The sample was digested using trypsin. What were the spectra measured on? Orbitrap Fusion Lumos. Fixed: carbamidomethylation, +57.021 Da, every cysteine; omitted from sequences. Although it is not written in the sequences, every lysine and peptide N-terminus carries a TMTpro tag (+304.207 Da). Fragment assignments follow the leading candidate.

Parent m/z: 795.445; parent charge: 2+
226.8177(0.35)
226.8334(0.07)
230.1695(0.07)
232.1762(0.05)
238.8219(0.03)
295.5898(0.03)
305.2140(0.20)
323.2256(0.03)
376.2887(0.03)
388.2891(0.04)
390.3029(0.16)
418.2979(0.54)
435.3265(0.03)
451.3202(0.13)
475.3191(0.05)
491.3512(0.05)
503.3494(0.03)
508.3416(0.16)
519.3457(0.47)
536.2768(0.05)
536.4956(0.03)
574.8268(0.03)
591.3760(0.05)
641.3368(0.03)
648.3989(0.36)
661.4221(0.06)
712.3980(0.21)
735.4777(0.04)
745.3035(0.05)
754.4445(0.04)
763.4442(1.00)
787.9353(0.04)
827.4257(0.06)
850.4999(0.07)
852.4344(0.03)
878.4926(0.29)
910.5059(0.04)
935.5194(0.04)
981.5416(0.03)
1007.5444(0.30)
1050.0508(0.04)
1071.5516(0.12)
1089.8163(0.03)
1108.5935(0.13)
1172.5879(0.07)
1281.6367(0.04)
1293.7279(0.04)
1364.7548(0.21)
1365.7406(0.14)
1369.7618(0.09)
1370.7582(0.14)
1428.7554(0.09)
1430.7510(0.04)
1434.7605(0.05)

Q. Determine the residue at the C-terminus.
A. Lysine [K].

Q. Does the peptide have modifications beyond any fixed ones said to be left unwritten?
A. Yep: deamidation on N5 and oxidation on M7.

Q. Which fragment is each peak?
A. 763.44 -> precursor-CH4SO++, 418.30 -> b1, 519.35 -> b2, 648.40 -> y4-CH4SO, 1007.54 -> y7-CH4SO, 878.49 -> b5, 712.40 -> y4, 305.21 -> tag ion, 508.34 -> y2, 390.30 -> a1, 1108.59 -> y8-CH4SO, 451.32 -> y1, 1071.55 -> y7, 850.50 -> a5, 1172.59 -> y8, 827.43 -> y5, 591.38 -> y3-CH4SO, 536.28 -> y7++, 491.35 -> a2, 935.52 -> b6

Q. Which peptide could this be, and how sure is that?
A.
* ITPFN[Deamidated]GM[Oxidation]GK | confident

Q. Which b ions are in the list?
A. b1, b2, b5 and b6.